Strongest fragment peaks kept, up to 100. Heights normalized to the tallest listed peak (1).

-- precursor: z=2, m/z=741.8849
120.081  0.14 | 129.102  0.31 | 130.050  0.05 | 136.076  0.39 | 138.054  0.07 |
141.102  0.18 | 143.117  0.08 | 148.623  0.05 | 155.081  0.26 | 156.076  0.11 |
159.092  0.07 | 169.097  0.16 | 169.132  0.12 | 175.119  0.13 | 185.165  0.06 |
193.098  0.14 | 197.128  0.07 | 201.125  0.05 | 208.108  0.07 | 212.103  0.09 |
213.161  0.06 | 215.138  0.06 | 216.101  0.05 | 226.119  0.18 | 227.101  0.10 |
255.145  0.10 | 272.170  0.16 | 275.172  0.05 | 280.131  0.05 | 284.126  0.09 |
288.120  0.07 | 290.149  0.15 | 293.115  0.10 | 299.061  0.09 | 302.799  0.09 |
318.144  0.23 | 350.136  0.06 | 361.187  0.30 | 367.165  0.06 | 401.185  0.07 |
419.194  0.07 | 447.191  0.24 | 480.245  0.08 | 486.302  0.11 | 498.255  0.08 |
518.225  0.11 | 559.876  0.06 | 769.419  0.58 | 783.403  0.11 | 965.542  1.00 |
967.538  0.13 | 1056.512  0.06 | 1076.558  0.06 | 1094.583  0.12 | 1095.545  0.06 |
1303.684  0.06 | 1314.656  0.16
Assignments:
y1 175.12
y2 272.17
y4 486.30
y7 769.42
y9 965.54
y10 1094.58
b2 169.10
b3 226.12
b5 518.23
y2-NH3 255.15
b3-H2O 208.11
a2 141.10
internal PG 155.08
internal PV-CO 169.13
internal PV 197.13
internal TI 215.14
internal EP 227.10
internal PGE 284.13
internal GET 288.12
internal YE 293.12
internal PGY 318.14
internal GYE 350.14
internal PVPGE 480.25
internal PGETI 498.26
immonium Y 136.08
ID: APGYEPVPGETIPR (confident)
Precursor mass error: +2.6 ppm; Matched intensity: 59%; Backbone bonds with an ion: 8 of 13; Cleavage: one end was not made by the enzyme; Residues whose order the peaks leave open: A1-P2, P6-V7, P8-E10, T11-I12

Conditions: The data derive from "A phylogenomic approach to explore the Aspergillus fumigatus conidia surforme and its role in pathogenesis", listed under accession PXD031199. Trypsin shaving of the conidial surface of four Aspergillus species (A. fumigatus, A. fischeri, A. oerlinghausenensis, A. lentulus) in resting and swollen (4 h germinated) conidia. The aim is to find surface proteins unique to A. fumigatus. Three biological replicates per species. Protease: trypsin. The mass spectrometer was Q Exactive HF.